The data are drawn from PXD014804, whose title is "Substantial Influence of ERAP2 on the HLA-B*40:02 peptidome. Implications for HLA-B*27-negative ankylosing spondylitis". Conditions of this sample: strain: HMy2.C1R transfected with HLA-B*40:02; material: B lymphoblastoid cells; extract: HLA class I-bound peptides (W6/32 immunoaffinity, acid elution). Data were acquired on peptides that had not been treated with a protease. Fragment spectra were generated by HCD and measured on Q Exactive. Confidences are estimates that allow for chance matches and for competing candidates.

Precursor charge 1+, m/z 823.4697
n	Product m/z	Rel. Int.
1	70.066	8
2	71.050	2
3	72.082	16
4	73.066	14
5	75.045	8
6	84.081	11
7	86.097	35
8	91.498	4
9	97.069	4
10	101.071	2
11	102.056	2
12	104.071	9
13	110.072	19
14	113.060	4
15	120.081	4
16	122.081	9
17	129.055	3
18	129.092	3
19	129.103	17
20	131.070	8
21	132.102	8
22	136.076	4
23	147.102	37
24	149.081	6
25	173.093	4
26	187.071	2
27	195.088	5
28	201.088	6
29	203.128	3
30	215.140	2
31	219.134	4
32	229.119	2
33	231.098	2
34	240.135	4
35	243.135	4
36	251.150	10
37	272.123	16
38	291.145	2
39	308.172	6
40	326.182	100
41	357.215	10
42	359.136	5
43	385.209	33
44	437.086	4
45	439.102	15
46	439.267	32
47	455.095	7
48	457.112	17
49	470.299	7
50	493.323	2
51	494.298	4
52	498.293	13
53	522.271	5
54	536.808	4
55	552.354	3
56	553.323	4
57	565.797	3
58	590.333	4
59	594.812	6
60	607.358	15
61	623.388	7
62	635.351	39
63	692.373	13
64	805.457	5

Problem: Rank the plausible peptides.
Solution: AEAIIHGL 99%

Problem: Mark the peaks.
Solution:
326.18	y3
635.35	b6
86.10	imm. L/I
385.21	b4
439.27	y4
110.07	imm. H
272.12	b3
607.36	a6
692.37	b7
498.29	b5
251.15	int. IH
357.22	a4
132.10	y1
623.39	y6
470.30	a5
201.09	b2
308.17	y3-H2O
195.09	int. HG
805.46	precursor-H2O
173.09	a2
552.35	y5
102.06	imm. E

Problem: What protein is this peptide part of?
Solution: Telomeric repeat-binding factor 1 (TERF1, P54274), residues 105 to 112.

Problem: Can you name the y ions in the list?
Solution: y1, y3, y4, y5 and y6.

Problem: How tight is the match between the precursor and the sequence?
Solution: The theoretical m/z is 823.4672, which gives an error of +3.0 ppm.

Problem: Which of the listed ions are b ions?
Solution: b2, b3, b4, b5, b6 and b7.